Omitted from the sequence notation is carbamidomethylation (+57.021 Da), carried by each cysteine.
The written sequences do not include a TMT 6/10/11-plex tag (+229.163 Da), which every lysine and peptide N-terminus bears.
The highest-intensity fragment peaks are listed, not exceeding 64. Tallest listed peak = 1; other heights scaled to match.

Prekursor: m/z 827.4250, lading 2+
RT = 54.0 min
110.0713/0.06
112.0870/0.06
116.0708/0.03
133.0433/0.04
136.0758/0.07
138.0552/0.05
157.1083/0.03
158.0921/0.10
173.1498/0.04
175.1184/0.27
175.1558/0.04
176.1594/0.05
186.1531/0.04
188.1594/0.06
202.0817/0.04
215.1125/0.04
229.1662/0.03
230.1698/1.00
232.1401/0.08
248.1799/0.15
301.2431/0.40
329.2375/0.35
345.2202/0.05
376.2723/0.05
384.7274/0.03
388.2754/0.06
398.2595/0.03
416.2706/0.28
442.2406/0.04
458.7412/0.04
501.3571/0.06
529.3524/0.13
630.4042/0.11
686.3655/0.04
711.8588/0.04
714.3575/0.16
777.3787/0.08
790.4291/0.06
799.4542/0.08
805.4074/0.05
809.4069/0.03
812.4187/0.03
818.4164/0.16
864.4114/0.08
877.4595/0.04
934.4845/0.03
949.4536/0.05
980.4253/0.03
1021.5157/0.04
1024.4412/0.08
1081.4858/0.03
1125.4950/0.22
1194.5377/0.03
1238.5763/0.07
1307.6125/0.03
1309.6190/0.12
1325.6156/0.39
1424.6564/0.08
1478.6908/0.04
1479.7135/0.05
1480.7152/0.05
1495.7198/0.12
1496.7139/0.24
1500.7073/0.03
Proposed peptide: VSITCSGSSSNIGR
Probability: 0.99
PTMs: only the fixed ones | Chemical formula: C63[13C]4H117N20[15N]O25S | Theoretical neutral mass: 1652.8355 Da | Error: -0.0 ppm | Share of listed intensity explained: 72% | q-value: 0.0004 | Neutral mass: 1652.835 Da | Order taken from the database: S9-N11
Annotation:
mz,ion
175.12,y1
232.14,y2
345.22,y3
777.38,y8
864.41,y9
1024.44,y10
1125.50,y11
1238.58,y12
1325.62,y13
329.24,b1
416.27,b2
529.35,b3
630.40,b4
790.43,b5
877.46,b6
934.48,b7
1021.52,b8
1309.62,b11
1479.71,b13
157.11,y1-18
158.09,y1-17
215.11,y2-17
442.24,y4-17
1307.61,y13-18
398.26,b2-18
301.24,a1
388.28,a2
501.36,a3
818.42,prec-18(2+)
202.08,SN internal
112.09,imm R-17
133.04,imm C(cam)
230.17,whole tag
1480.72,b13+i

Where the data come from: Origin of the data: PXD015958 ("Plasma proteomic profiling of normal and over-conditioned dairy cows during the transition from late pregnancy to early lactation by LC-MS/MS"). Sample organism: Bos taurus. Protease: trypsin. Instrument used: Q Exactive Plus.